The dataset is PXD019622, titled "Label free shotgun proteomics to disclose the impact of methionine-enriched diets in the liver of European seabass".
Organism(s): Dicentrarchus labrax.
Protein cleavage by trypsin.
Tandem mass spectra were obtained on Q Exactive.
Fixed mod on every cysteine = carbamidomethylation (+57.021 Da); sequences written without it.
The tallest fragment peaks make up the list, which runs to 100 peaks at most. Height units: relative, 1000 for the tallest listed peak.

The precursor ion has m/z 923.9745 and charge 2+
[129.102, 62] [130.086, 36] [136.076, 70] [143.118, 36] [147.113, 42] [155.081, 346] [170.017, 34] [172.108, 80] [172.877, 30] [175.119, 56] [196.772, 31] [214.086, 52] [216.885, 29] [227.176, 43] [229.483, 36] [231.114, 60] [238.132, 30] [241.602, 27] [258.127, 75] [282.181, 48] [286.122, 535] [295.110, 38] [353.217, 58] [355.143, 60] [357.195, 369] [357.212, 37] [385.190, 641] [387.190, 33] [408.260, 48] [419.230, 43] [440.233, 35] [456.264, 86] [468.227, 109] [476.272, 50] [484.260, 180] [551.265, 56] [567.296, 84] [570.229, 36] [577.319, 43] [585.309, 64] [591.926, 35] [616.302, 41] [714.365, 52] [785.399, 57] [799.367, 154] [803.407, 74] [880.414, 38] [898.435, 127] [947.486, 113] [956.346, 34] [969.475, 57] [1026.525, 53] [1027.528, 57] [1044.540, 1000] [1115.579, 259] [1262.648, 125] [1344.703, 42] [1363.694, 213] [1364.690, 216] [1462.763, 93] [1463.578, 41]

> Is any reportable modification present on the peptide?
No, none to report.

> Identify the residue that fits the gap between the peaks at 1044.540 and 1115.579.
gap=71.039; residue=alanine (A); residue mass=71.037

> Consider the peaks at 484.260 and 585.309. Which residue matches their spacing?
The interval measures 101.049 and matches threonine (T), residue mass 101.048.

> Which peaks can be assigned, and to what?
y1-H2O at 129.102, y1-NH3 at 130.086, y1 at 147.113, b2 at 155.081, internal-MV at 231.114, a3 at 258.127, b3 at 286.122, internal-PPC at 355.143, a4 at 357.195, y3-H2O at 357.212, b4 at 385.190, internal-VTFA at 419.230, a5 at 456.264, internal-PPCL at 468.227, y4 at 476.272, b5 at 484.260, b6-H2O at 567.296, y5 at 577.319, b6 at 585.309, b7-H2O at 714.365, b8-H2O at 785.399, b8 at 803.407, y8 at 947.486, y9-H2O at 1026.525, y9-H2O isotope at 1027.528, y9 at 1044.540, y10 at 1115.579, y11 at 1262.648, y12 at 1363.694, y12 isotope at 1364.690, y13 at 1462.763

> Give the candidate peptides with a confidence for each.
1) PGMVVTFAPPCLTTEVK (confidence 99%)

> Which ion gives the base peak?
mz=1044.540; ion=y9; description=the last 9 residues (PPCLTTEVK), charge 1+

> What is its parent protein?
Elongation factor 1-alpha (ef1-alpha, Q5QQ48), residues 202 to 218 (other genes whose proteins hold it: 1).

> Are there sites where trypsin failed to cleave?
There are none.